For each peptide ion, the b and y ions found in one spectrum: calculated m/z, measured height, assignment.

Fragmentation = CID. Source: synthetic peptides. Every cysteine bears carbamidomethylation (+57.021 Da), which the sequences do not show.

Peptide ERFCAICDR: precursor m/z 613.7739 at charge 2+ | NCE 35
549.253=100 (y8++)
1052.429=43 (b8)
941.397=22 (y7)
777.371=15 (b6)
450.177=13 (y3)
634.298=13 (y5)
794.328=12 (y6)
563.261=10 (y4)
433.219=7 (b3)
175.119=5 (y1)
286.151=4 (b2)
664.287=4 (b5)
937.402=4 (b7)
593.250=3 (b4)
290.146=2 (y2)
471.202=1 (y7++)

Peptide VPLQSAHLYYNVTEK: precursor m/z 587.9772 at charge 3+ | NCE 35
783.402=100 (y13++)
831.928=100 (y14++)
726.859=31 (y12++)
753.378=23 (y6)
662.830=19 (y11++)
733.399=19 (b7)
916.441=19 (y7)
367.203=15 (b7++)
619.314=15 (y10++)
423.745=12 (b8++)
505.277=12 (b9++)
515.266=12 (y8++)
1029.525=8 (y8)
643.830=4 (b11++)
846.483=4 (b8)

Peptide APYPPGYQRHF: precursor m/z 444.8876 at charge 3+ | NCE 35
582.783=100 (y9++)
501.251=86 (y8++)
583.287=84 (b6)
429.213=72 (b4)
584.288=16 (b10++)
332.160=14 (b3)
452.725=14 (y7++)
631.309=14 (y10++)
169.097=9 (b2)
515.759=5 (b9++)
526.266=5 (b5)
587.305=2 (y4)
904.442=2 (y7)

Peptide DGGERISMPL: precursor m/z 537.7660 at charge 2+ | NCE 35
846.377=100 (b8)
472.219=68 (b9++)
229.155=53 (y2)
360.195=11 (y3)
715.337=11 (b7)
480.253=10 (y9++)
515.221=9 (b5)
230.077=7 (b3)
628.305=7 (b6)
943.430=7 (b9)
716.412=6 (y6)
423.692=4 (b8++)
447.227=4 (y4)
451.742=4 (y8++)
845.455=4 (y7)
359.120=3 (b4)
358.172=2 (b7++)
560.311=1 (y5)